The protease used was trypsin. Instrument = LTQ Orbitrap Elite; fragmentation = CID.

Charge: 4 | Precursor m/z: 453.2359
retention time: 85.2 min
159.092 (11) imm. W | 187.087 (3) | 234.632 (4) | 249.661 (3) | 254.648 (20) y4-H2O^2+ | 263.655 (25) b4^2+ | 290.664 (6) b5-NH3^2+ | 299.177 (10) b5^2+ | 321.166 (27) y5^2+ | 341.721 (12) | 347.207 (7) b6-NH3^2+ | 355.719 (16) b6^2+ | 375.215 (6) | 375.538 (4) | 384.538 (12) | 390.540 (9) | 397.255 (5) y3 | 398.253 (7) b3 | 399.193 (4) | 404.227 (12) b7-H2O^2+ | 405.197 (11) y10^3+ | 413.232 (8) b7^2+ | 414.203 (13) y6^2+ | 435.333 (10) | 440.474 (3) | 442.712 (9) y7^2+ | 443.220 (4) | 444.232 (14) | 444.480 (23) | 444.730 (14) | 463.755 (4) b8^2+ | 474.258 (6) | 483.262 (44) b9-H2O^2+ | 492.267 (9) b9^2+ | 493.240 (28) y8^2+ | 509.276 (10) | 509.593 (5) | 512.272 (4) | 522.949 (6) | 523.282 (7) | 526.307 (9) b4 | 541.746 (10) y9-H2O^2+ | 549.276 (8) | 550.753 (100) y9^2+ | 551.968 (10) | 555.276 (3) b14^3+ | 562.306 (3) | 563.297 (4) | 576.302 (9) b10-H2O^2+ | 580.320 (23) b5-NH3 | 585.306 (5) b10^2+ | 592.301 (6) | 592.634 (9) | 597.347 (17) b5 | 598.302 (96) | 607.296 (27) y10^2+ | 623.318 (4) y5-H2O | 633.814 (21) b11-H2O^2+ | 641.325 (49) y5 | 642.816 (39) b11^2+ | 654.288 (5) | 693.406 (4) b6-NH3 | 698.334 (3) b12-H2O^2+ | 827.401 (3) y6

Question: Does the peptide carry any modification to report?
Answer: Yes. Modification entry: deamidation on N11.

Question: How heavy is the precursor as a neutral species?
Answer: The neutral mass is 1808.914 Da, from (m/z − 1.00728) × 4.

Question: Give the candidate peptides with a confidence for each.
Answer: QRLQALDTGWN[Deamidated]ELHK
Chance of being right: 85%
Also possible: none in contention